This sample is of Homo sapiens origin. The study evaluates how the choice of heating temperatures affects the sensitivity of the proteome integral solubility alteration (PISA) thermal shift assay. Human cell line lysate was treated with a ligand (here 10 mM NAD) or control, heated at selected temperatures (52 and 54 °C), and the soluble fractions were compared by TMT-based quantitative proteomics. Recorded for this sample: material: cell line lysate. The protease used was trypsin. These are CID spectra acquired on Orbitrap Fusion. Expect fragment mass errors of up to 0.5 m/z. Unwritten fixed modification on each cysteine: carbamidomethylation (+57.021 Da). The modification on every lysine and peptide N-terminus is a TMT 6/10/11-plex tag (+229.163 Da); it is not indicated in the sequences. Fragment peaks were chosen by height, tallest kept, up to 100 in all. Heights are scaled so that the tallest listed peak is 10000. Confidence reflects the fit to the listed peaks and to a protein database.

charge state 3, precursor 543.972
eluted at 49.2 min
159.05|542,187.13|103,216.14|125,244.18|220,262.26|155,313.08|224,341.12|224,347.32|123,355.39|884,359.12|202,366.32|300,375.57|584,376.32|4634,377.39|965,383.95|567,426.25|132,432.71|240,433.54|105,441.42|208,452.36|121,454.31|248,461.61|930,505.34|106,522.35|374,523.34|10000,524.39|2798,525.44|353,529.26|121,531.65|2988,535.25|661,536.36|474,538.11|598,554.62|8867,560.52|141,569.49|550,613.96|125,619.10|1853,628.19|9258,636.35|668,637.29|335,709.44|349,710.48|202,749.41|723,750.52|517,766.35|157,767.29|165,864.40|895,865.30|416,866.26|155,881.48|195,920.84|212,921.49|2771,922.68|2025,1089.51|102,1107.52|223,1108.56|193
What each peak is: imm(W) = 159.05 | y(3)^2 = 355.39 | b(5)-H2O^2 = 366.32 | y(1) = 376.32 | y(1) 13C = 377.39 | y(4)^2 = 383.95 | y(5)^2 = 441.42 | b(7)^2 = 461.61 | y(2) = 523.34 | y(2) 13C = 524.39 | b(3) = 535.25 | precursor-H2O^3 = 538.11 | b(8)^2 = 554.62 | b(9)-H2O^2 = 619.10 | b(9)^2 = 628.19 | b(4) = 636.35 | b(4) 13C = 637.29 | y(3) = 709.44 | y(3) 13C = 710.48 | b(6) or y(5)-NH3 = 864.40 | y(5) = 881.48 | b(7) = 921.49 | b(7) 13C = 922.68 | b(8) = 1107.52 | b(8) 13C = 1108.56
Proposed sequence: SAFTLDGWFK
Reliability: 0.99
Modifications: only the fixed ones | Matched intensity: 83% | Bond coverage: 7 of 9 | Source protein: Malonate--CoA ligase ACSF3, mitochondrial (ACSF3, Q4G176) | Position in protein: 445-454 | Taxon: Homo sapiens | Measured neutral mass: 1628.894 Da | Order not shown by the fragments: S1-F3